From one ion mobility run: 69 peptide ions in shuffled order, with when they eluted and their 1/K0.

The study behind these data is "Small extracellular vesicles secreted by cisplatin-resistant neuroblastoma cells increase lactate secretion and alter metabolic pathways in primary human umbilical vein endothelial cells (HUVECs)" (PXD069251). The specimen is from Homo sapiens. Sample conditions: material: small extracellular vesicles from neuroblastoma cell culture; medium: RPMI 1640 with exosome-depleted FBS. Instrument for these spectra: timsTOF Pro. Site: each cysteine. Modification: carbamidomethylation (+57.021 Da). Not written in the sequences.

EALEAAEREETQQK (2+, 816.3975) RT 13.3 min; 1/K0 = 1.076
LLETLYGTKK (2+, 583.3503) RT 19.5 min; 1/K0 = 0.939
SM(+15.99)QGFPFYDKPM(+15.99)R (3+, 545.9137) RT 24.1 min; 1/K0 = 0.752
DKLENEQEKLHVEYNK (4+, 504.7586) RT 16.0 min; 1/K0 = 0.831
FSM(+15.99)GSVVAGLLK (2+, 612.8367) RT 37.0 min; 1/K0 = 0.924
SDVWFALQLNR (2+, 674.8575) RT 46.0 min; 1/K0 = 0.957
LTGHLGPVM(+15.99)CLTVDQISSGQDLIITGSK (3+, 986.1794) RT 43.0 min; 1/K0 = 1.045
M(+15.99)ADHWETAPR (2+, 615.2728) RT 11.5 min; 1/K0 = 0.945
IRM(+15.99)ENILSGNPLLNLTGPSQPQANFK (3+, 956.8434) RT 45.2 min; 1/K0 = 1.006
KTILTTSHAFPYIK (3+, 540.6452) RT 27.4 min; 1/K0 = 0.880
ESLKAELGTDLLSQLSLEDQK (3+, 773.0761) RT 46.6 min; 1/K0 = 0.939
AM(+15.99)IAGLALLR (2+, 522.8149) RT 38.6 min; 1/K0 = 0.888
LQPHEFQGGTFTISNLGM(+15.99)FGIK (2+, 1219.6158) RT 44.7 min; 1/K0 = 1.286
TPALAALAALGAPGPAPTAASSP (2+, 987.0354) RT 51.9 min; 1/K0 = 1.260
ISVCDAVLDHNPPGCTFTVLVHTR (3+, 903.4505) RT 40.3 min; 1/K0 = 1.008
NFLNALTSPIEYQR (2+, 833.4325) RT 45.6 min; 1/K0 = 1.069
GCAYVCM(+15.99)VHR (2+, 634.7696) RT 11.7 min; 1/K0 = 0.938
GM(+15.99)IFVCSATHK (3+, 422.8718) RT 14.7 min; 1/K0 = 0.746
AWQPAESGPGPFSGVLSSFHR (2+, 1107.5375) RT 44.1 min; 1/K0 = 1.225
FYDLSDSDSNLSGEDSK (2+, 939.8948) RT 28.8 min; 1/K0 = 1.109
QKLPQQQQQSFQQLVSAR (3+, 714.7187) RT 26.3 min; 1/K0 = 0.894
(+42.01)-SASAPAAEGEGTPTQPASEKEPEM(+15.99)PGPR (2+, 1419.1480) RT 19.9 min; 1/K0 = 1.332
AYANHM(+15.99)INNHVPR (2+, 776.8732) RT 10.0 min; 1/K0 = 1.026
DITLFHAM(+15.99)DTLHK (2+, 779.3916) RT 27.5 min; 1/K0 = 1.058
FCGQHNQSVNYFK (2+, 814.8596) RT 17.0 min; 1/K0 = 1.050
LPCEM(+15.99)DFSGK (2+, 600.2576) RT 19.4 min; 1/K0 = 0.889
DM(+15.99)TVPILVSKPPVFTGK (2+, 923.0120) RT 38.7 min; 1/K0 = 1.172
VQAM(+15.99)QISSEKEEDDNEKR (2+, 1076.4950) RT 9.7 min; 1/K0 = 1.149
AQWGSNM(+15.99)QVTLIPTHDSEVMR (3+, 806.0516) RT 33.3 min; 1/K0 = 1.008
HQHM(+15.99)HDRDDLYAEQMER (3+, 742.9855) RT 10.9 min; 1/K0 = 0.909
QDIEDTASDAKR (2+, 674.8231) RT 10.7 min; 1/K0 = 0.951
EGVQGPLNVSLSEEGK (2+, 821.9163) RT 31.4 min; 1/K0 = 1.036
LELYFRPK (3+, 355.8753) RT 26.5 min; 1/K0 = 0.720
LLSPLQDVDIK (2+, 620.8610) RT 38.9 min; 1/K0 = 0.919
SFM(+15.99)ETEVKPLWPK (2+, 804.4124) RT 30.4 min; 1/K0 = 1.092
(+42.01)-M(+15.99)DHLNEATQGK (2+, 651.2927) RT 12.8 min; 1/K0 = 0.935
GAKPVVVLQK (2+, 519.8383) RT 13.6 min; 1/K0 = 0.866
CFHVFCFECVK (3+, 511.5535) RT 34.5 min; 1/K0 = 0.806
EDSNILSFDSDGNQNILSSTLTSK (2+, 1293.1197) RT 47.4 min; 1/K0 = 1.320
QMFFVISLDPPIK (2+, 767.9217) RT 55.0 min; 1/K0 = 1.024
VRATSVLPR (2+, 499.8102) RT 15.9 min; 1/K0 = 0.845
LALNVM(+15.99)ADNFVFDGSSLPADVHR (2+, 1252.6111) RT 44.8 min; 1/K0 = 1.316
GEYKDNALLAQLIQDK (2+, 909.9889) RT 38.7 min; 1/K0 = 1.142
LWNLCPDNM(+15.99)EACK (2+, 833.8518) RT 30.1 min; 1/K0 = 1.050
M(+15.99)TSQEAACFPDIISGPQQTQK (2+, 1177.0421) RT 35.1 min; 1/K0 = 1.225
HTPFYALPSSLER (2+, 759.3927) RT 32.2 min; 1/K0 = 1.018
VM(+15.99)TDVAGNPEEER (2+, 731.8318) RT 14.1 min; 1/K0 = 0.967
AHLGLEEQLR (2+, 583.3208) RT 20.2 min; 1/K0 = 0.909
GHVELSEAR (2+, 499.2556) RT 10.0 min; 1/K0 = 0.847
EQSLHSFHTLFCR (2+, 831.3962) RT 26.1 min; 1/K0 = 1.103
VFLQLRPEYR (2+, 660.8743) RT 28.7 min; 1/K0 = 0.962
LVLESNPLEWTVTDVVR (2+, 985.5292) RT 54.3 min; 1/K0 = 1.165
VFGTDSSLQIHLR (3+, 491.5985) RT 31.9 min; 1/K0 = 0.791
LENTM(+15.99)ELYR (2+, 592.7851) RT 18.2 min; 1/K0 = 0.908
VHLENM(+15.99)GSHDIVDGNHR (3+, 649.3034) RT 11.2 min; 1/K0 = 0.884
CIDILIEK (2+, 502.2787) RT 32.3 min; 1/K0 = 0.847
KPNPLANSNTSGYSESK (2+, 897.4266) RT 12.3 min; 1/K0 = 1.085
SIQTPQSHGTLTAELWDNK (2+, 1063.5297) RT 31.1 min; 1/K0 = 1.217
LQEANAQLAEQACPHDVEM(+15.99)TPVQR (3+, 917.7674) RT 23.9 min; 1/K0 = 0.998
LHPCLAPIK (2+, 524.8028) RT 19.1 min; 1/K0 = 0.866
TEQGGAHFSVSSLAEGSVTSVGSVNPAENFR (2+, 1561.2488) RT 41.2 min; 1/K0 = 1.383
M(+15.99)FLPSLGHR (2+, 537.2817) RT 23.9 min; 1/K0 = 0.865
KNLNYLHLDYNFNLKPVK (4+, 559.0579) RT 34.2 min; 1/K0 = 0.840
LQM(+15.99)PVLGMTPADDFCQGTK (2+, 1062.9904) RT 37.2 min; 1/K0 = 1.188
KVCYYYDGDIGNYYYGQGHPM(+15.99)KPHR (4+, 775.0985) RT 22.8 min; 1/K0 = 0.931
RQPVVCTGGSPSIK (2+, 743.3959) RT 14.2 min; 1/K0 = 1.012
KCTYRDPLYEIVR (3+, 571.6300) RT 27.8 min; 1/K0 = 0.806
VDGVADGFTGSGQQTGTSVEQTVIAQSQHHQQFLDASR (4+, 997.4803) RT 37.2 min; 1/K0 = 1.129
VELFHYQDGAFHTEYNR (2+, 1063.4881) RT 29.9 min; 1/K0 = 1.199